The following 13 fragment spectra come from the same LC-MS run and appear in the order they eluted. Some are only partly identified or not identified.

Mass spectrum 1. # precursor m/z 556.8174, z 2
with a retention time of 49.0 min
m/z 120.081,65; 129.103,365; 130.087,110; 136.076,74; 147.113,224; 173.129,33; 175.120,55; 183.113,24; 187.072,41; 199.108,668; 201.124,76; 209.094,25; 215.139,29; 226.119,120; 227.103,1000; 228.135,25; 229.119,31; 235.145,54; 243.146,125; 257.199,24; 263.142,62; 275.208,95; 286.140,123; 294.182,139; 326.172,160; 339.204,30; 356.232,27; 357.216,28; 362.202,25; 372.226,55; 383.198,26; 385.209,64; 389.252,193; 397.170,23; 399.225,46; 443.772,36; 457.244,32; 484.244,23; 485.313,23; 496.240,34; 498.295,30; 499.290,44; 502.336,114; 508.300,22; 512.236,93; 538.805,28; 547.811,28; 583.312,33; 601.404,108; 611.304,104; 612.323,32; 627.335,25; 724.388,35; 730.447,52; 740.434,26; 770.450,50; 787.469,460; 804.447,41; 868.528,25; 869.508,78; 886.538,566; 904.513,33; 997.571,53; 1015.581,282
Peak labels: b2 = 227.103, a2 = 199.108, y8 = 886.538, y7 = 787.469, y1-H2O = 129.103, y9 = 1015.581, y1 = 147.113, y3 = 389.252, b3 = 326.172, int(NK) = 243.146, int(EVG) = 286.140, y4 = 502.336, y1-NH3 = 130.087, y5 = 601.404, b6 = 611.304, y2 = 275.208, b5 = 512.236, y8-NH3 = 869.508, int(EV-CO) = 201.124, int(VGEV) = 385.209, y3-NH3 = 372.226, y9-H2O = 997.571, y6 = 730.447, int(GEVI) = 399.225, y9-H2O^2+ = 499.290, int(GE) = 187.072, y8^2+ = 443.772, b7 = 724.388, a6 = 583.312, int(EV) = 229.119, y6-NH3^2+ = 357.216, parent-H2O^2+ = 547.811, int(INK) = 356.232, b2-H2O = 209.094, y8-H2O = 868.528, int(IN) = 228.135, y2-H2O = 257.199, y4-NH3 = 485.313, a5 = 484.244
Proposed peptide: PEVGEVINKK
Posterior probability: 0.99
Other candidates: none
Formula: C49H85N13O16; Share of listed intensity explained: 84%; Observed mass: 1111.620 Da; Order not shown by the fragments: none

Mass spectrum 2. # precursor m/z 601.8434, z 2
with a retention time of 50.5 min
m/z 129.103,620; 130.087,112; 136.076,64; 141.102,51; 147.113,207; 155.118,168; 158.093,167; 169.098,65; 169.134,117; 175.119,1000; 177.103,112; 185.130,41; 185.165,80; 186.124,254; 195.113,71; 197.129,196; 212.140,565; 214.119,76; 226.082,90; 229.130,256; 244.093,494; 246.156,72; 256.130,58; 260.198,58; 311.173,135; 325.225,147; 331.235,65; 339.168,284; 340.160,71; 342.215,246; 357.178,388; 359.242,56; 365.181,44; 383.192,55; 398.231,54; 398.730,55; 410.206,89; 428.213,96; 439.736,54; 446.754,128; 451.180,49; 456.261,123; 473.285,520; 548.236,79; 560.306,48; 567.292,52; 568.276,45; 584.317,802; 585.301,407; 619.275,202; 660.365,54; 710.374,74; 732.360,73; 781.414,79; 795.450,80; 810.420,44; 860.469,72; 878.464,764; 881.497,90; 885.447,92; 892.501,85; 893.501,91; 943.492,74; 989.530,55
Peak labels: y8 = 878.464, y1-H2O = 129.103, y1 = 147.113, b2 = 197.129, b3 = 325.225, a2 = 169.134, y1-NH3 = 130.087, b8-NH3^2+ = 428.213, y7 = 781.414, y6 = 710.374, b9 = 943.492, y3 = 331.235, imm Y = 136.076, y2 = 260.198, y9-NH3 = 989.530, y8^2+ = 439.736
Proposed peptide: [Delta:H(2)C(2)]-LGKPASYEAIK
Posterior probability: 0.85
Other candidates: none
Share of listed intensity explained: 25%; Observed mass: 1201.672 Da; Order not shown by the fragments: L1-G2, S6-E8

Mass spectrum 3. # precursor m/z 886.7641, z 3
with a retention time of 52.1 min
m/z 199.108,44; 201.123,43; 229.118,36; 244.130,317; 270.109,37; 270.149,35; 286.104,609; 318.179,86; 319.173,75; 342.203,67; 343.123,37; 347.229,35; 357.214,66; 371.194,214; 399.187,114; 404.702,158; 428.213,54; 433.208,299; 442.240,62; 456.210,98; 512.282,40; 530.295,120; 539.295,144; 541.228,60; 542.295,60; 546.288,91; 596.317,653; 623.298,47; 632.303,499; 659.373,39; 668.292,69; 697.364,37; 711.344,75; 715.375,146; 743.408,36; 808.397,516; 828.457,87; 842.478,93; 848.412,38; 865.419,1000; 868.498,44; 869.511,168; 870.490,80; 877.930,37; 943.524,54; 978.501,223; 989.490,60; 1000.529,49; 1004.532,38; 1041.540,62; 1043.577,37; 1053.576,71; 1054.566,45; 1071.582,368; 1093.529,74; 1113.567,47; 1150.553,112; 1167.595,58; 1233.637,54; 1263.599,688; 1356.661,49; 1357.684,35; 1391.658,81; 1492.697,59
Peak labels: none
Proposed peptide: unknown
Observed mass: 2657.270 Da

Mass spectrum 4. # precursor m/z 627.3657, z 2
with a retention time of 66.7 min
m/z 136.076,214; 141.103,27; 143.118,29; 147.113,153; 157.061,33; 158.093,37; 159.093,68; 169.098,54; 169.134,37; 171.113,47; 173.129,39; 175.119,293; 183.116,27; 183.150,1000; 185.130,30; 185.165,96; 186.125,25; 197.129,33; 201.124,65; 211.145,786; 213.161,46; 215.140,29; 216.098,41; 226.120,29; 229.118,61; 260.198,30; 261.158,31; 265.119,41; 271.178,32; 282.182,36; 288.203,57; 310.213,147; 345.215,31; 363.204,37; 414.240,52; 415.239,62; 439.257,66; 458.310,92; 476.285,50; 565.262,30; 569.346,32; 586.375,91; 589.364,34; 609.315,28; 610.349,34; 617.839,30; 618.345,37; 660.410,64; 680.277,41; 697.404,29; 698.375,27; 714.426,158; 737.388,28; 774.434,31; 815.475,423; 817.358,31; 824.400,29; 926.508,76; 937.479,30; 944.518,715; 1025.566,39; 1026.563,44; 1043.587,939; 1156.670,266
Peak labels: a2 = 183.150, y9 = 1043.587, b2 = 211.145, y8 = 944.518, y7 = 815.475, y1 = 175.119, y10 = 1156.670, y6 = 714.426, b3 = 310.213, int(LV-CO) = 185.165, y4 = 458.310, y5 = 586.375, y8-H2O = 926.508, b4 = 439.257, int(VE-CO) = 201.124, int(VE) = 229.118, y2 = 288.203, int(GL) = 171.113, int(LV) = 213.161, y9-NH3 = 1026.563, y1-NH3 = 158.093, y5-NH3 = 569.346, y2-NH3 = 271.178, y6-NH3 = 697.404, int(GL-CO) = 143.118
Proposed peptide: PLVETQQGLIR
Posterior probability: 0.99
Other candidates: none
Formula: C55H96N16O17; Share of listed intensity explained: 77%; Observed mass: 1252.717 Da; Order not shown by the fragments: G8-L9

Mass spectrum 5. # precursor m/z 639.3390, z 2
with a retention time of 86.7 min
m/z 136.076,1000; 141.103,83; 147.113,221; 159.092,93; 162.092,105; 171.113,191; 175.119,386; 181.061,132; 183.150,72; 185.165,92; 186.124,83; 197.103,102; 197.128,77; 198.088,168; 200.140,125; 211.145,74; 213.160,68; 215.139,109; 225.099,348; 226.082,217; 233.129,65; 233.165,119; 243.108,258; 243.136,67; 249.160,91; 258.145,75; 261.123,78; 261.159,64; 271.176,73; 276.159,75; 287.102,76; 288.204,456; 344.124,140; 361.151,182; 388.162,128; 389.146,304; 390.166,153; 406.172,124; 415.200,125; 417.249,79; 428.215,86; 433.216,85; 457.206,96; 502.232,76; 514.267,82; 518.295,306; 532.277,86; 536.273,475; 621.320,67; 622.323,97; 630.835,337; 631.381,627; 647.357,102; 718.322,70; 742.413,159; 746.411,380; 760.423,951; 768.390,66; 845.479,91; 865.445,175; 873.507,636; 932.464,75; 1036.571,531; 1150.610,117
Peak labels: imm Y = 136.076, y4 = 536.273, y6 = 746.411, parent-NH3^2+ = 630.835, y1 = 147.113, b6 = 742.413, int(PYE) = 390.166, b3-H2O = 415.200, a1 = 162.092, y7 = 845.479, b4 = 532.277, b4-H2O = 514.267, b2-H2O = 287.102, y2 = 276.159, y2-H2O = 258.145
Proposed peptide: [Acetyl]-FDKVPLPYEK
Posterior probability: 0.55
Other candidates: FDK[Acetyl]VPLPYEK, probability 0.05
Observed mass: 1276.663 Da

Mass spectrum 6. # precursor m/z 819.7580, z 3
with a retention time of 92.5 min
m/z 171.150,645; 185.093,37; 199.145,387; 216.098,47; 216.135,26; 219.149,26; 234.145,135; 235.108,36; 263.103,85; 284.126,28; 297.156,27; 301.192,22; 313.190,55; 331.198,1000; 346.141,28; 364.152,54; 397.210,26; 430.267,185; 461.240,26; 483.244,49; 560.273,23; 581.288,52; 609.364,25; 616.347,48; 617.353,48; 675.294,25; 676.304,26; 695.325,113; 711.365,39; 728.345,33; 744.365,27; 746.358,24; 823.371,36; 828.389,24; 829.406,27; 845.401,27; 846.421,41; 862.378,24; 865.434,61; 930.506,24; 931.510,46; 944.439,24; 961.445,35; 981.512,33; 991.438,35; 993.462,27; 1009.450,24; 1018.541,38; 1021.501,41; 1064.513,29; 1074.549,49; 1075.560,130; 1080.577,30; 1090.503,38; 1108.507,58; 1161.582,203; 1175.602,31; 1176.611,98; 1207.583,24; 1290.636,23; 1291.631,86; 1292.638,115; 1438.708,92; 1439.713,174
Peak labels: y11 = 1161.582, y6 = 695.325, y8 = 865.434, y11^2+ = 581.288, y4 = 483.244, b2 = 216.098, b7 = 711.365, y10 = 1064.513
Proposed peptide: TNPEGLVLVSDAVPAQGLPDGNHR isolated at M+1
Posterior probability: 0.85
Other candidates: none
Formula: C105H170N32O36; Share of listed intensity explained: 12%; Observed mass: 2456.252 Da (M+1 peak); Order not shown by the fragments: T1-N2, P3-V7, L8-V13, A15-Q16, G17-L18, P19-D20, G21-R24

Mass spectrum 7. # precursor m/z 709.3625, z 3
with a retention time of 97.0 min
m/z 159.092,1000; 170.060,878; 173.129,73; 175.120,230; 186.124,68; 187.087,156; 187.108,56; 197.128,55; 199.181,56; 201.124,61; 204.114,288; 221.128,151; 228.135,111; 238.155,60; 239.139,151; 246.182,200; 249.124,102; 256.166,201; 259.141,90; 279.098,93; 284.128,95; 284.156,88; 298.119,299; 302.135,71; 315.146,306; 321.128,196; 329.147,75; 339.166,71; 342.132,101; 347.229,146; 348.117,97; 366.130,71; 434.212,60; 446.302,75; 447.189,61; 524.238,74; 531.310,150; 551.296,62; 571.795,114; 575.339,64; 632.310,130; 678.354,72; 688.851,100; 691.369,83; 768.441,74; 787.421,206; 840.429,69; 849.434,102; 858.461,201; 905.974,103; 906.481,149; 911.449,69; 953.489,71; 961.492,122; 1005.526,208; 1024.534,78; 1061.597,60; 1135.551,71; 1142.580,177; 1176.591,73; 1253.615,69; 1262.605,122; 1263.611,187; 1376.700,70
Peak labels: imm W = 159.092, b2 = 315.146, b2-NH3 = 298.119, y9 = 1005.526, y7 = 787.421, y8 = 858.461, y2 = 246.182, y10 = 1142.580, y16^2+ 13C = 906.481, y3 = 347.229, y17-NH3^2+ = 961.492, y10^2+ = 571.795, y16^2+ = 905.974, y15^2+ = 849.434, int(PDE) = 342.132, int(NVD) = 329.147, y4 = 446.302, y15-H2O^2+ = 840.429, y11-NH3 = 1253.615, y5 = 575.339
Proposed peptide: WQINVDVQHFAPDEVTVK isolated at M+1
Posterior probability: 0.99
Other candidates: none
Formula: C97H145N25O29; Share of listed intensity explained: 42%; Observed mass: 2125.066 Da (M+1 peak); Order not shown by the fragments: W1-Q2, N4-Q8, P12-D13, V17-K18

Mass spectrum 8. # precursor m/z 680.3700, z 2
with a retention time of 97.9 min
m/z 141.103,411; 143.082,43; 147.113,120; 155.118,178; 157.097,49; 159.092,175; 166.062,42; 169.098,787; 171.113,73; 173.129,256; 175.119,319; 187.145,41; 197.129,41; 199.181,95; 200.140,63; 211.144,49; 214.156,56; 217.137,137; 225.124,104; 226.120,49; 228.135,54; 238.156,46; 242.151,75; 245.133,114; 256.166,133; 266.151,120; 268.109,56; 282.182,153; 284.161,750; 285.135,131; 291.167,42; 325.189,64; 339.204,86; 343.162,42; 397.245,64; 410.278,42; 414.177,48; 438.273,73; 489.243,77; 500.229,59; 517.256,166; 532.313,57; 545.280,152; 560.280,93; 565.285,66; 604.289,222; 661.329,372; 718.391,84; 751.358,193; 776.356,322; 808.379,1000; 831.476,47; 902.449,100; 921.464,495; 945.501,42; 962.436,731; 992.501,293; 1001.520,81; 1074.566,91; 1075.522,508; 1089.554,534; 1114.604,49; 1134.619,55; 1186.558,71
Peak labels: y7 = 808.379, y10 = 1089.554, y8 = 921.464, y1 = 175.119, y9 = 992.501, y5 = 604.289, y6 = 751.358, y4 = 517.256, int(IPA) = 282.182, y10^2+ = 545.280, int(GIPA) = 339.204, int(AIG) = 242.151, b5 = 438.273, y4-NH3 = 500.229, b2 = 157.097, a5 = 410.278
Proposed peptide: VGIPAIGFSPMNR isolated at M+1
Posterior probability: 0.99
Other candidates: none
Formula: C61H99N17O16S; Share of listed intensity explained: 35%; Observed mass: 1358.725 Da (M+1 peak); Order not shown by the fragments: V1-G2, P10-N12

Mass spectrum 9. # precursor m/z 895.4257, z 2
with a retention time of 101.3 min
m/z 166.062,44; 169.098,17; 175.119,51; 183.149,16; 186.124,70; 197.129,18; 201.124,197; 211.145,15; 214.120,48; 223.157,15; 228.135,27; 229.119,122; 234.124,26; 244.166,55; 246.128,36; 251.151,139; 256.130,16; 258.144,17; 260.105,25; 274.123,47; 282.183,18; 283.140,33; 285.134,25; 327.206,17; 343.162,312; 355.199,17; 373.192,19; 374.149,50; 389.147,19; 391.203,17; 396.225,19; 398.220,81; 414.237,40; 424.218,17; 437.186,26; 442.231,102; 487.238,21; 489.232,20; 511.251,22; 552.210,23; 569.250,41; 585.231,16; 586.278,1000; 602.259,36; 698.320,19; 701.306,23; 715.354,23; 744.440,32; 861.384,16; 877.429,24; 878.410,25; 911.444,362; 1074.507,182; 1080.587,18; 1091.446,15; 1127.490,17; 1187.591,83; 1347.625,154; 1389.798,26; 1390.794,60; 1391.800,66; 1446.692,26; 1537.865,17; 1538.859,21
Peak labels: y5 = 586.278, y8 = 911.444, b3 = 343.162, a2 = 201.124, y9 = 1074.507, y11 = 1347.625, b2 = 229.119, b4 = 442.231, y10 = 1187.591, int(NV-CO) = 186.124, y1 = 175.119, int(NVC[Carbamidomethyl]) = 374.149, int(NV) = 214.120, int(C[Carbamidomethyl]L) = 274.123, y5-NH3 = 569.250, a4 = 414.237, int(C[Carbamidomethyl]L-CO) = 246.128, b5 = 602.259, int(IN) = 228.135, int(C[Carbamidomethyl]LY) = 437.186, y12 = 1446.692, b7 = 878.410, int(VC[Carbamidomethyl]) = 260.105, y6 = 701.306, int(INVC[Carbamidomethyl]) = 487.238, int(VC[Carbamidomethyl]L) = 373.192, b6-NH3 = 698.320, int(INV) = 327.206, b4-H2O = 424.218, b5-NH3 = 585.231, int(PL-CO) = 183.149, b7-NH3 = 861.384, int(PL) = 211.145
Proposed peptide: DINVC[Carbamidomethyl]LYPLDPGPC[Carbamidomethyl]R isolated at M+1
Posterior probability: 0.99
Other candidates: none
Formula: C77H121N21O24S2; Share of listed intensity explained: 77%; Observed mass: 1788.837 Da (M+1 peak); Order not shown by the fragments: D1-I2, P8-L9, P11-C14

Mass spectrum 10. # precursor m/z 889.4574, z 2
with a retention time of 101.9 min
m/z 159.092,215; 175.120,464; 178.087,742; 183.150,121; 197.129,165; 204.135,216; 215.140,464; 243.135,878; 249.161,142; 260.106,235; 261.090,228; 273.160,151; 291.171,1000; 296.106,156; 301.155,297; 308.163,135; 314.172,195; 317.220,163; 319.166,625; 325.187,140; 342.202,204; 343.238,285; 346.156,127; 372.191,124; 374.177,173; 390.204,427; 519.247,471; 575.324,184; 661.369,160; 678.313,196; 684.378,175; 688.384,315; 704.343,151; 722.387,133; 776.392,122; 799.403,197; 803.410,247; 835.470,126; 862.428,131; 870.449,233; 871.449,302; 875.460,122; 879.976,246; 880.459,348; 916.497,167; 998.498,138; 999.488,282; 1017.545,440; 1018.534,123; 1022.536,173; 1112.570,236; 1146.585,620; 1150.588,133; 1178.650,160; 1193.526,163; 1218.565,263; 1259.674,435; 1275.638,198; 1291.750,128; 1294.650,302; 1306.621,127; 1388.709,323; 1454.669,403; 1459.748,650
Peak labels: a2 = 291.171, int(EL) = 243.135, a1 = 178.087, y13 = 1459.748, b2 = 319.166, y10 = 1146.585, b4 = 519.247, int(TL) = 215.140, y9 = 1017.545, y11 = 1259.674, b3 = 390.204, parent-H2O^2+ = 880.459, y12 = 1388.709, y6 = 688.384, b2-H2O = 301.155, y3 = 343.238, y7 = 803.410, int(LAE) = 314.172, y8 = 916.497, int(PV) = 197.129, b7 = 862.428, int(C[Carbamidomethyl]GK) = 346.156, b3-H2O = 372.191
Proposed peptide: [Acetyl]-YLAELETLDC[Carbamidomethyl]GKPVK
Posterior probability: 0.80
Other candidates: none
Observed mass: 1776.900 Da

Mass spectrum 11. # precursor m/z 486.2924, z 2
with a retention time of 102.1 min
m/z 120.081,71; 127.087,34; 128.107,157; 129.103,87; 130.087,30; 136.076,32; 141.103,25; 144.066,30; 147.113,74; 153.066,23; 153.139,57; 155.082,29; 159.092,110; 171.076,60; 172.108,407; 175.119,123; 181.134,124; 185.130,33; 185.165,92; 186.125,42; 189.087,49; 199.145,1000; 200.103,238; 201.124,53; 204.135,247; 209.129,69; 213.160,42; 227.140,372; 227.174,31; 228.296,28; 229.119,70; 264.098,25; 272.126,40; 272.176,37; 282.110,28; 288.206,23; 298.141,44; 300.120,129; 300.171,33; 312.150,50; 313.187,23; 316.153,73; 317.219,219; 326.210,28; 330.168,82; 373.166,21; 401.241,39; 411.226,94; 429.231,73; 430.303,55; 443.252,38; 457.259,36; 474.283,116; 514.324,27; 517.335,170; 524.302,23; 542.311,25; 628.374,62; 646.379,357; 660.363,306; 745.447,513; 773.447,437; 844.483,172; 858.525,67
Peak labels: a2 = 199.145, y7 = 745.447, b2 = 227.140, y6 = 646.379, y2 = 204.135, y3 = 317.219, y5 = 517.335, int(LV-CO) = 185.165, y1-H2O = 129.103, int(ESL) = 330.168, y1 = 147.113, int(VES) = 316.153, int(VE) = 229.119, b2-H2O = 209.129, y8 = 858.525, y6-H2O = 628.374, y4 = 430.303, int(SL) = 201.124, int(VES-H2O) = 298.141, y2-H2O = 186.125, int(LV) = 213.160, int(ESLL) = 443.252, int(LL) = 227.174, y1-NH3 = 130.087, b3 = 326.210
Proposed peptide: [Acetyl]-ALVESLLGK
Posterior probability: 0.80
Other candidates: none
Observed mass: 970.570 Da

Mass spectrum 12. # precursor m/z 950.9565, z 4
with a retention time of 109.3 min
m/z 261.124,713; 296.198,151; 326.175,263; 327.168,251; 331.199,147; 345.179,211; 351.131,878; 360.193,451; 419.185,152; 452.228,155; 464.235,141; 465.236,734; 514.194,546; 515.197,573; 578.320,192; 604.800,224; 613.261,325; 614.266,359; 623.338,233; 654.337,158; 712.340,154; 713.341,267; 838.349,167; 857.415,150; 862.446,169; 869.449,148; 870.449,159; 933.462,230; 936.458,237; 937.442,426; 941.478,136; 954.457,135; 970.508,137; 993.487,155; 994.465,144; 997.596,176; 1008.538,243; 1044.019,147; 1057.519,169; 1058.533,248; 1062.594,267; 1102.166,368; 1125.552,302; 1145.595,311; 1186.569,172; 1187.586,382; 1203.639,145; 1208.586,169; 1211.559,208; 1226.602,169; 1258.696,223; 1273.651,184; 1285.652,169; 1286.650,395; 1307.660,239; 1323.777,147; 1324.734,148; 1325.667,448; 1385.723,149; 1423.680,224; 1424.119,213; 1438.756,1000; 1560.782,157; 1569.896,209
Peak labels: b8-NH3 = 937.442, y10 = 1145.595, y19^2+ = 1125.552, y9 = 1008.538, b8-H2O = 936.458, y5 = 623.338, y25^2+ = 1423.680, y21^2+ = 1211.559, y11 = 1273.651, y15^2+ = 862.446, b7-NH3 = 838.349, y14 = 1560.782, y17^2+ = 993.487, b7-H2O^2+ = 419.185, b15^2+ = 857.415, y18^2+ = 1044.019, b8 = 954.457
Proposed peptide: QTNVQM[Oxidation]HVPVEVGDYTDFYSSLQHATNVGIMFR isolated at M+1
Posterior probability: 0.80
Other candidates: QTNVQMH[Oxidation]VPVEVGDYTDFYSSLQHATNVGIMFR isolated at M+1, probability 0.05
Observed mass: 3799.797 Da (M+1 peak)

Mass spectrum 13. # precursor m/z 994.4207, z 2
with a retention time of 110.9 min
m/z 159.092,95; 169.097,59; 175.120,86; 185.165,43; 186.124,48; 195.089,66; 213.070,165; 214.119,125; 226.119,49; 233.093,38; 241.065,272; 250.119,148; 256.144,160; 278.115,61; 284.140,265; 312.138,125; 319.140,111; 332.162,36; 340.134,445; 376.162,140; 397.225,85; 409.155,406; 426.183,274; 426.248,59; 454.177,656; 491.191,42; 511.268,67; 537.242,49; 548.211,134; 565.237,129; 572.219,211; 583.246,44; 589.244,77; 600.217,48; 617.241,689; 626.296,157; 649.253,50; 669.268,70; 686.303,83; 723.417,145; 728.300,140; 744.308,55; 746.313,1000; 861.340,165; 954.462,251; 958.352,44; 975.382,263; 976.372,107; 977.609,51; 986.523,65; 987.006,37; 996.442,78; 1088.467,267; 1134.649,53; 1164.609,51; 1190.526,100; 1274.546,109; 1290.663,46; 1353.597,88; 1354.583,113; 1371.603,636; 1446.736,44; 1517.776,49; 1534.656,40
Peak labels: y7 = 746.313, b5 = 617.241, b4 = 454.177, y12 = 1371.603, b3 = 340.134, a4 = 426.183, b2 = 241.065, y10 = 1088.467, int(PW) = 284.140, y9 = 975.382, y8 = 861.340, a2 = 213.070, int(PW-CO) = 256.144, int(PWLND) = 626.296, int(NY-CO) = 250.119, y3 = 376.162, y7-H2O = 728.300, y5 = 548.211, int(PTGDGH) = 565.237, a3 = 312.138, int(VN) = 214.119, y12-NH3 = 1354.583, y2 = 319.140, y11 = 1274.546, imm W = 159.092, y12-H2O = 1353.597, int(PWL) = 397.225, y12^2+ = 686.303, a5 = 589.244, int(PWLN) = 511.268, int(GH) = 195.089, int(NY) = 278.115, y6 = 649.253, b5-NH3 = 600.217, int(VN-CO) = 186.124, y9-NH3 = 958.352, y4 = 491.191, y13 = 1534.656
Proposed peptide: C[Pyro-carbamidomethyl]PVNYPWLNDPTGDGHY
Posterior probability: 0.75
Other candidates: none
Observed mass: 1986.827 Da

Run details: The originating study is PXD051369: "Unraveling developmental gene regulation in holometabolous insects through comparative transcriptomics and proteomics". The biological source of the sample is Bombyx mori. The sample: material: whole animal; time: pupa, day 3 post-pupation; stage: pupa. Digest: trypsin. Measured on Orbitrap Exploris 480 (HCD).